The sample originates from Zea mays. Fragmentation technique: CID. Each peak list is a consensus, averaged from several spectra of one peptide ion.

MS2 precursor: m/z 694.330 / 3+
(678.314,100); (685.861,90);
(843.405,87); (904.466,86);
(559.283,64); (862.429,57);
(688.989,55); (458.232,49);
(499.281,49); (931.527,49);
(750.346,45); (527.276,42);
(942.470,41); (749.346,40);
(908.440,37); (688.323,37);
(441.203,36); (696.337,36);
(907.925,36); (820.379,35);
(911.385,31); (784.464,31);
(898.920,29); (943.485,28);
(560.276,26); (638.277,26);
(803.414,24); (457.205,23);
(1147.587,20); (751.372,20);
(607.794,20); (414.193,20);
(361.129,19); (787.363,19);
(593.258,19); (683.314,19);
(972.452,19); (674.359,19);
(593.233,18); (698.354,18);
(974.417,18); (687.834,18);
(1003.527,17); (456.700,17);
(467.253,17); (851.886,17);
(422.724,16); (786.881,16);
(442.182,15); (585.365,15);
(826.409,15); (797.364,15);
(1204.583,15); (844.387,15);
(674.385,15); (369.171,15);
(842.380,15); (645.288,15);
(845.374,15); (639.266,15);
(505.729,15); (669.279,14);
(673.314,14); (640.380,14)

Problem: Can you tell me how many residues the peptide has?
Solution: Its length is 17 residues.

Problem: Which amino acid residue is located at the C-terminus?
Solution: The residue is arginine (R).

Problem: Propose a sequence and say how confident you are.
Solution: HEIEELC(cam)VEVFHTPADR (confidence 99%)

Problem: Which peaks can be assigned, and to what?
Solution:
843.405 y7+
559.283 y5+
458.232 y4+
942.470 y8+
908.440 y15++ isotope
688.323 precursor-H2O+++
441.203 y4-NH3+
696.337 y6+
907.925 y15++
911.385 b7+
898.920 y15-H2O++
943.485 y8+ isotope
560.276 y5+ isotope
638.277 b5+
972.452 y16++
851.886 b14-H2O++
786.881 y13++
842.380 y14-H2O++
505.729 b8++

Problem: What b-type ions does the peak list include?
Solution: b5, b7 and b8.